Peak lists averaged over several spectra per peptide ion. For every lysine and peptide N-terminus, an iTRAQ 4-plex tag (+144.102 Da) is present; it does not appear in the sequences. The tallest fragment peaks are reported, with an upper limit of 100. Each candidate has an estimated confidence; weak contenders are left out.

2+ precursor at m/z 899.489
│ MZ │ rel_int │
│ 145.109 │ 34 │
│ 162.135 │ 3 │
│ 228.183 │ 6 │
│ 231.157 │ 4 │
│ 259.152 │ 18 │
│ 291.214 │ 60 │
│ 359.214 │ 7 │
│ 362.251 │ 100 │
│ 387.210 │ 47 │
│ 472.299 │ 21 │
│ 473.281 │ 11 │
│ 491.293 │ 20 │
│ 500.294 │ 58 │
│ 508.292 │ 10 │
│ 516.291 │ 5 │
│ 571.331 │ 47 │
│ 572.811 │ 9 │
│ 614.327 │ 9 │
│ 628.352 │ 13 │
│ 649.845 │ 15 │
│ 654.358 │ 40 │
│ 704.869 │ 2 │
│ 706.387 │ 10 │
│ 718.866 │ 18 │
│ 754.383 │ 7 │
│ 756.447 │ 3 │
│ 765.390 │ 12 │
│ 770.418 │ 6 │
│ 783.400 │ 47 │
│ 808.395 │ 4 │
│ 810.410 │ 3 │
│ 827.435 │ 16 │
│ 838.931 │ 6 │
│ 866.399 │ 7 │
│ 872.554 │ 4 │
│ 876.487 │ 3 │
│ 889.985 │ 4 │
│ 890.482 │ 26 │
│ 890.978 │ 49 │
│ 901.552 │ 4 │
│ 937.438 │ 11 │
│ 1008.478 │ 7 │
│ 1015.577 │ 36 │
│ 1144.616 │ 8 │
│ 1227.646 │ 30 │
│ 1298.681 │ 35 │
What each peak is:
* 145.109 = intact tag
* 231.157 = a1
* 259.152 = b1
* 291.214 = y1
* 359.214 = a2
* 362.251 = y2
* 387.210 = b2
* 472.299 = a3
* 473.281 = y3-18
* 491.293 = y3
* 500.294 = b3
* 508.292 = b7^2
* 516.291 = int. AGKD
* 571.331 = b4
* 572.811 = b8^2
* 614.327 = y8^2
* 628.352 = b5
* 649.845 = y9^2
* 654.358 = y4
* 706.387 = y10^2
* 718.866 = b10^2
* 754.383 = b11^2
* 765.390 = y5-18
* 770.418 = y11^2
* 783.400 = y5
* 890.482 = precursor-18^2
* 890.978 = precursor-17^2
* 1015.577 = b7
* 1144.616 = b8
* 1227.646 = y8
* 1298.681 = y9
Best candidate: NQLAGKDEYEAK
Estimated confidence: 99%
Other candidates: -
Monoisotopic mass: 1796.9634 Da; Bonds covered: 10 of 11

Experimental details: Species: Plasmodium falciparum. Fragmented using HCD.